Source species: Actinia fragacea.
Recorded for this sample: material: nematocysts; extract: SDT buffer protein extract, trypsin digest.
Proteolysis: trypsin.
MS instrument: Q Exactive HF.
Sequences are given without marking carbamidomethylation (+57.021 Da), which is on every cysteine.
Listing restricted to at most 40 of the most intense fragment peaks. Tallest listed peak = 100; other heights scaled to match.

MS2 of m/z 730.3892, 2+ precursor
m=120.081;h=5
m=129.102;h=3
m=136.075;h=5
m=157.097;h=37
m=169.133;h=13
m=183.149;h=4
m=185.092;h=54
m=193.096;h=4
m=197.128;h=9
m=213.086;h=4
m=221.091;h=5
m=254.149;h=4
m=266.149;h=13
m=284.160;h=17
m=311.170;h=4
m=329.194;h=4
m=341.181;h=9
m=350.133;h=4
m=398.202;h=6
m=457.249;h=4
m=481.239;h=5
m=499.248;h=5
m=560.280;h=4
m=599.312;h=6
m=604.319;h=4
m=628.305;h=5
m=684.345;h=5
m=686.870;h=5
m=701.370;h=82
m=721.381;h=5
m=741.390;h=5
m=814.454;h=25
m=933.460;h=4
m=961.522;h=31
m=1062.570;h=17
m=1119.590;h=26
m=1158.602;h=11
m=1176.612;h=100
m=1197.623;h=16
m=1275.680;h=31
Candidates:
- SPVGGTFLPFGAGPR (confidence 0.99)
Modified residues: none
Theoretical neutral mass: 1458.7619 Da
Precursor mass error: +1.3 ppm
Intensity explained: 90%
Bonds covered: 11 of 14
Measured neutral mass: 1458.764 Da
Annotation: y3 at 329.19, y5 at 457.25, y6 at 604.32, y7 at 701.37, y8 at 814.45, y9 at 961.52, y10 at 1062.57, y11 at 1119.59, y12 at 1176.61, y13 at 1275.68, y14²⁺ at 686.87, b2 at 185.09, b3 at 284.16, b4 at 341.18, b5 at 398.20, b6 at 499.25, y7-NH3 at 684.35, y12-H2O at 1158.60, b3-H2O at 266.15, b6-H2O at 481.24, b7-H2O at 628.31, b8-H2O at 741.39, a2 at 157.10, p-H2O²⁺ at 721.38, internal-PV-CO at 169.13, internal-PV at 197.13, internal-PVG at 254.15, internal-PVGG at 311.17, Imm-F at 120.08